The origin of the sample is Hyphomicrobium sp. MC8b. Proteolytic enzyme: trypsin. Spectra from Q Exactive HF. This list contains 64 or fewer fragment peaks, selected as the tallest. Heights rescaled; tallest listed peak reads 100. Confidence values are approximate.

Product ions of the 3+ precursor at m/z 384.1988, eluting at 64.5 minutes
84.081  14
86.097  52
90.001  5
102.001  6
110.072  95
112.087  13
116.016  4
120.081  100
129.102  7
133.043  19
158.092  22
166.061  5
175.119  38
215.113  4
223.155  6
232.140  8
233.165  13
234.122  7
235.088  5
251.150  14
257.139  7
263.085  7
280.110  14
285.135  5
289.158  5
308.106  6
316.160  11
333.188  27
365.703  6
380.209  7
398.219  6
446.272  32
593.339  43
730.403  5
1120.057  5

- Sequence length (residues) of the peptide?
  A total of 9 residues.

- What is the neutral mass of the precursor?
  1149.575 Da, i.e. (m/z − 1.00728) × 3.

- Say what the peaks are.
  y1 +R at 175.12 | y2 +G at 232.14 | y3 +T at 333.19 | y4 +L at 446.27 | y5 +F at 593.34 | y6 +H at 730.40 | y6++ at 365.70 | b2 +C(cam)F at 308.11 | y1-NH3 at 158.09 | y2-NH3 at 215.11 | y3-NH3 at 316.16 | a1 at 133.04 | a2 at 280.11 | int LH-CO at 223.16 | int LH at 251.15 | int HF-CO at 257.14 | int HF at 285.14 | int FLH at 398.22 | Imm-L/I at 86.10 | Imm-H at 110.07 | Imm-R-NH3 at 112.09 | Imm-F at 120.08

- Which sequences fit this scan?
  C(cam)FLHFLTGR (confident, 99%)